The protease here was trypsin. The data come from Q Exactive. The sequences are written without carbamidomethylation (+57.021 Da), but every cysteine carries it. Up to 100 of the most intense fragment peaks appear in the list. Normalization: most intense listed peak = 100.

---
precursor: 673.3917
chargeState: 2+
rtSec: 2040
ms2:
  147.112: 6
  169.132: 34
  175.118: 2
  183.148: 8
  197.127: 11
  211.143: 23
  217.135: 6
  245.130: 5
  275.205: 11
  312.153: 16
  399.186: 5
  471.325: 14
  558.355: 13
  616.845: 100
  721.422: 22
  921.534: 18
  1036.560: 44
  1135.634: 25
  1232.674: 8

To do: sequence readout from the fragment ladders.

Precursor record: m/z 673.3917 | charge 2+ | neutral mass 1344.769 Da.

The y ladder begins at 19.018 (water plus a proton) and is read from the C-terminus:
y1 147.112: +128.094 = K
y2 275.205: +128.093 = K
y4 471.325: +196.120 = a gap, perhaps P + V
y5 558.355: +87.030 = S
y6 721.422: +163.067 = Y
y8 921.534: +200.112 = a gap, perhaps L/I + S, or T + V
y9 1036.560: +115.026 = D
y10 1135.634: +99.074 = V
y11 1232.674: +97.040 = P
Interval from the last y ion to the full peptide (MH+): 113.10 = L/I

That gives LPVD[gap 200.112]YS[gap 196.120]KK; these steps do not settle the rest. L = Leu or Ile.

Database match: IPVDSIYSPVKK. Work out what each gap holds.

- SI: calculated 200.116, observed 200.112
- PV: calculated 196.121, observed 196.120
Calculated mass 1344.765 Da; observed 1344.769 Da.

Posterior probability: 99%
Explained peaks: 616.845 [y11++]; 1036.560 [y9]; 169.132 [int(PV-CO)]; 1135.634 [y10]; 211.143 [b2]; 721.422 [y6]; 921.534 [y8]; 312.153 [int(PVD)]; 471.325 [y4]; 558.355 [y5]; 197.127 [int(PV)]; 275.205 [y2]; 183.148 [a2]; 1232.674 [y11]; 147.112 [y1]; 399.186 [int(PVDS)]